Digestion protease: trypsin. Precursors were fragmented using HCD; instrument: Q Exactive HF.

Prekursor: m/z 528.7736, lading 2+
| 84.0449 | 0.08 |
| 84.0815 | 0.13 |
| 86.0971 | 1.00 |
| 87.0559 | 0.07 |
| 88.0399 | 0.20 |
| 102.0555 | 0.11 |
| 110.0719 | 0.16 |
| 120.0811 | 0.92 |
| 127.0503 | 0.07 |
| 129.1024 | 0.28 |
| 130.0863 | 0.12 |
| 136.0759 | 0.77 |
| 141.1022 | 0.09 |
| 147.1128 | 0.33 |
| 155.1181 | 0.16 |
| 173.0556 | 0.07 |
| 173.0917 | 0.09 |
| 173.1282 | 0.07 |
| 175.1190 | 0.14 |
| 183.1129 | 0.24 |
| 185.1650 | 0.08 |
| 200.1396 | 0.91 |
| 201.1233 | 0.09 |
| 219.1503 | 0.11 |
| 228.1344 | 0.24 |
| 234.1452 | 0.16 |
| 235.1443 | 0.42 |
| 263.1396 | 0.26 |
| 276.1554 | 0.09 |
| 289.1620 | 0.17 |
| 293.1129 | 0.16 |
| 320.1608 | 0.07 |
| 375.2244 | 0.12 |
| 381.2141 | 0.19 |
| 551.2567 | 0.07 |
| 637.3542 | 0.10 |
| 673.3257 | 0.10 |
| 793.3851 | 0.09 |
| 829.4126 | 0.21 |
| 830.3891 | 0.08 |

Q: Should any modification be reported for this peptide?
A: No, none to report.

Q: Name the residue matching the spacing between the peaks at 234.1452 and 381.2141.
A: The difference is 147.0689, which corresponds to phenylalanine (F), residue mass 147.0684.

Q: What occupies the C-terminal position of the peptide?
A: K, lysine.

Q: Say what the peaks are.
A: 147.1128 (y1 +K), 234.1452 (y2 +S), 381.2141 (y3 +F), 673.3257 (y5 +YE), 829.4126 (y7 +GV), 228.1344 (b2 +NL), 129.1024 (y1-H2O), 130.0863 (y1-NH3), 87.0559 (a1), 200.1396 (a2), 235.1443 (int VY-CO), 263.1396 (int VY), 293.1129 (int YE), 320.1608 (int GVY), 84.0449 (imm E-H2O), 84.0815 (imm K-NH3), 86.0971 (imm L/I), 102.0555 (imm E), 120.0811 (imm F), 136.0759 (imm Y)

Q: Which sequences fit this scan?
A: NLGVYEFSK (99%)

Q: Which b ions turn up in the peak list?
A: b2.

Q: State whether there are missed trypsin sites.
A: No.